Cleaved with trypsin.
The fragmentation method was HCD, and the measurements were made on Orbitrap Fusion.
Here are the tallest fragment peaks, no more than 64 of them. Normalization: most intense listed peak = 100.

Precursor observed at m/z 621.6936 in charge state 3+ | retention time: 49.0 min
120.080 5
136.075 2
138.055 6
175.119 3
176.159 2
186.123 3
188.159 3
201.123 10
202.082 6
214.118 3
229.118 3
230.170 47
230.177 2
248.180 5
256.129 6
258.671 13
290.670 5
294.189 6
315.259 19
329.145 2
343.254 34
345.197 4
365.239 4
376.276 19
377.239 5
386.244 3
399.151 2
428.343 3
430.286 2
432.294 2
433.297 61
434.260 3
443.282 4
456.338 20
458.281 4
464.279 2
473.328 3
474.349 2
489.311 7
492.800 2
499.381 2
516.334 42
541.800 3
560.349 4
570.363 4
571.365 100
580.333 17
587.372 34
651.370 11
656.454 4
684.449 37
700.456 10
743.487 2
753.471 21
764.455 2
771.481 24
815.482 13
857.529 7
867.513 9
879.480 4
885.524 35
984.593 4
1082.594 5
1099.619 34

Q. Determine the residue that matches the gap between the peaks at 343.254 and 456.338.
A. gap=113.084; residue=leucine or isoleucine (L/I); residue mass=113.084

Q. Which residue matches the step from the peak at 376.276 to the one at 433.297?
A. Gap: 57.021 | Match: glycine (G) | Residue mass: 57.021

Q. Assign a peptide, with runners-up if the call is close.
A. [+229.1629]-ILDISNVDLAM[+15.9949]GK[+229.1629] [99%]

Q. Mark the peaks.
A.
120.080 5 none
136.075 2 none
138.055 6 none
175.119 3 none
176.159 2 none
186.123 3 int(NV-CO)
188.159 3 none
201.123 10 int(IS)
202.082 6 int(SN)
214.118 3 int(NV)
229.118 3 int(LD)
230.170 47 cleaved tag
230.177 2 none
248.180 5 none
256.129 6 none
258.671 13 y3-CH4SO^2+
290.670 5 y3^2+
294.189 6 none
315.259 19 a1
329.145 2 int(NVD)
343.254 34 b1
345.197 4 none
365.239 4 none
376.276 19 y1
377.239 5 none
386.244 3 none
399.151 2 none
428.343 3 a2
430.286 2 none
432.294 2 none
433.297 61 y2
434.260 3 none
443.282 4 none
456.338 20 b2
458.281 4 none
464.279 2 none
473.328 3 none
474.349 2 none
489.311 7 none
492.800 2 none
499.381 2 none
516.334 42 y3-CH4SO
541.800 3 none
560.349 4 none
570.363 4 none
571.365 100 b3
580.333 17 y3
587.372 34 y4-CH4SO
651.370 11 y4
656.454 4 a4
684.449 37 b4
700.456 10 y5-CH4SO
743.487 2 a5
753.471 21 b5-H2O
764.455 2 y5
771.481 24 b5
815.482 13 y6-CH4SO
857.529 7 a6
867.513 9 b6-H2O
879.480 4 y6
885.524 35 b6
984.593 4 b7
1082.594 5 b8-NH3
1099.619 34 b8

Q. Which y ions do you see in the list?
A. y1, y2, y3, y4, y5 and y6.

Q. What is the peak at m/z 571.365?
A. m/z 571.365 is labelled b3, which refers to the first 3 residues (ILD), charge 1+.

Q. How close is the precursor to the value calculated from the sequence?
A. Computed m/z 621.6936, giving 0.0 ppm error.